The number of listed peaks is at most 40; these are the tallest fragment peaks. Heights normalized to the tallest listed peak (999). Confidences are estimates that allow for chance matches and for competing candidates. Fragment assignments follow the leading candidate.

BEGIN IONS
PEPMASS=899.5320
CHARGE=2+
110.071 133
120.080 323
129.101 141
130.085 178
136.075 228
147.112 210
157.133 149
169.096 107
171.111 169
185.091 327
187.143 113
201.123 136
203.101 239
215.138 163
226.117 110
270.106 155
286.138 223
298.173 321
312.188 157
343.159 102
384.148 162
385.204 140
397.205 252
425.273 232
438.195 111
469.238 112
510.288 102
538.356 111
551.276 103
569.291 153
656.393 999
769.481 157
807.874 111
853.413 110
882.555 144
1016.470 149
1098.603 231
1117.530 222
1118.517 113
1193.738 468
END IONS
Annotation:
y1 147.112
y6 656.393
y7 769.481
y8 882.555
y11 1193.738
b2 203.101
y1-H2O 129.101
y1-NH3 130.085
b2-H2O 185.091
b3-H2O 298.173
b4-H2O 385.204
internal PA 169.096
internal TL-CO 187.143
internal LS 201.123
internal TL 215.138
internal PTL 312.188
internal PAID 397.205
internal PTLI 425.273
internal PAIDL 510.288
internal PTLII 538.356
Match: TTLSTTPTLIIPAIDLK (prob. 90%)
Elemental formula: C82H144N18O26 | Mass error: -0.3 ppm | Bonds covered: 6 of 16 | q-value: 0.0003 | Neutral mass: 1797.049 Da | Stretches of unproven order: L3-T6, P7-L9, P12-L16

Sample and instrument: Enzyme: trypsin. Tandem mass spectra were obtained on Q Exactive. These are deconvoluted peaks, so an ion of higher charge, the precursor included, can appear at its 1+ m/z.